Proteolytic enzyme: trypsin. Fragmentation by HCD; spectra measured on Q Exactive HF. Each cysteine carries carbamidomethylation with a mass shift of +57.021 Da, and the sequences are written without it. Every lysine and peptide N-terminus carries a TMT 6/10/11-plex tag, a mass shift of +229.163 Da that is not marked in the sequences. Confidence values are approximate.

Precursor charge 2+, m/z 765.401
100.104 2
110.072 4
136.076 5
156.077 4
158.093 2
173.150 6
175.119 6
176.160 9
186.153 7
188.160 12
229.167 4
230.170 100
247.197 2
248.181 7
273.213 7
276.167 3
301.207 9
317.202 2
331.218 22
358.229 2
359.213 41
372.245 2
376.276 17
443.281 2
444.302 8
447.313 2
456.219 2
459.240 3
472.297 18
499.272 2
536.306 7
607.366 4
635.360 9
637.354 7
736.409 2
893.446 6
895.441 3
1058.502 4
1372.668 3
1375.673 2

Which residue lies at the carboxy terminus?
K = lysine.

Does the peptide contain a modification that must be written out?
Modifications to report: none.

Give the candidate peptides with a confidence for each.
1. ELYEETCK - 99%

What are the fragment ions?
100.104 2 unknown
110.072 4 unknown
136.076 5 imm Y
156.077 4 unknown
158.093 2 unknown
173.150 6 unknown
175.119 6 unknown
176.160 9 unknown
186.153 7 unknown
188.160 12 unknown
229.167 4 unknown
230.170 100 intact tag
247.197 2 unknown
248.181 7 unknown
273.213 7 unknown
276.167 3 unknown
301.207 9 unknown
317.202 2 unknown
331.218 22 a(1)
358.229 2 unknown
359.213 41 b(1)
372.245 2 unknown
376.276 17 y(1)
443.281 2 unknown
444.302 8 a(2)
447.313 2 unknown
456.219 2 unknown
459.240 3 unknown
472.297 18 b(2)
499.272 2 unknown
536.306 7 y(2)
607.366 4 a(3)
635.360 9 b(3)
637.354 7 y(3)
736.409 2 unknown
893.446 6 b(5)
895.441 3 y(5)
1058.502 4 y(6)
1372.668 3 unknown
1375.673 2 unknown

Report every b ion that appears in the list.
b1, b2, b3 and b5.